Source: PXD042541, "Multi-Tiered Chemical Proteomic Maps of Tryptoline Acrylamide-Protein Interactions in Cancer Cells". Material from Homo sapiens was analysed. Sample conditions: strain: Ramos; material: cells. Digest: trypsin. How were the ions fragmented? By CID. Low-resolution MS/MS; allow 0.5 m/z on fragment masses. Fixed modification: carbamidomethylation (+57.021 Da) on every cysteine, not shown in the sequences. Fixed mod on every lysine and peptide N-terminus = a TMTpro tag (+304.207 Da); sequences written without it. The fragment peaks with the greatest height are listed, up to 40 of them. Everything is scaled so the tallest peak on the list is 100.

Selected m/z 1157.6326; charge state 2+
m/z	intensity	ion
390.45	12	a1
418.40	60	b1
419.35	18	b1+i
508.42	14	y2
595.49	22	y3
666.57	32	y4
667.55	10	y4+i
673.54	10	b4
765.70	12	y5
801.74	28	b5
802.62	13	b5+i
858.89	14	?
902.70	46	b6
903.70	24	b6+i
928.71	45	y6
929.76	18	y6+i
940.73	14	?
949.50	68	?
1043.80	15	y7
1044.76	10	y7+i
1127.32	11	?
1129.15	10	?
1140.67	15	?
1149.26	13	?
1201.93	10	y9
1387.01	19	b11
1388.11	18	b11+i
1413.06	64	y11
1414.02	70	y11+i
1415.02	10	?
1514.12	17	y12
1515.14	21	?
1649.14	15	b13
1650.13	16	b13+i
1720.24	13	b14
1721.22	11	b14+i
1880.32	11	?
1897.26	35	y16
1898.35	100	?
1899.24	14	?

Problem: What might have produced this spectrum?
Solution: LPSAQTPNGTDYVASGK
Chance of being right: 99%